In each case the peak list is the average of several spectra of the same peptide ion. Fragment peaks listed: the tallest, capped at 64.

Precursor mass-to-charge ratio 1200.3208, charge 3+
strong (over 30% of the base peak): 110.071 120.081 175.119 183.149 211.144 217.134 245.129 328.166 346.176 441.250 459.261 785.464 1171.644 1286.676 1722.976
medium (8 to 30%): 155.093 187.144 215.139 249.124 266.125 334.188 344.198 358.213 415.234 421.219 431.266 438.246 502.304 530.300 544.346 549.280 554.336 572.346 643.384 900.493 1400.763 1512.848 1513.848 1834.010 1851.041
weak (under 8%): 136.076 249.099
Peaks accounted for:
imm(H): 110.071
imm(F): 120.081
y1: 175.119
a2: 183.149
internal TL-CO: 187.144
b2: 211.144
internal TL: 215.139
internal PF-CO: 217.134
internal PF: 245.129
internal FT: 249.124
internal HQ: 266.125
internal PFT-H2O: 328.166
internal PVH: 334.188
internal PFT: 346.176
b3: 358.213
internal SPVH: 421.219
a4: 431.266
b4-H2O: 441.250
b4: 459.261
internal PFTLA: 530.300
a5: 544.346
b5-H2O: 554.336
b5: 572.346
b6: 643.384
y6: 785.464
y7: 900.493
y10: 1171.644
y11: 1286.676
y15: 1722.976
y16-NH3: 1834.010
y16: 1851.041
Proposed sequence: LPFTLATN[Deamidated]QVEISPVHQPLLLDGTLDQLQQLR
Probability: 0.90
Other possibilities: none
PTMs: deamidation on N8
Formula: C162H264N42O50
Monoisotopic mass: 3597.9406 Da
Explained intensity: 88%
Bonds covered: 12 of 31
Organism: Escherichia coli

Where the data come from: The sample is from Escherichia coli. The experiment used HCD for fragmentation.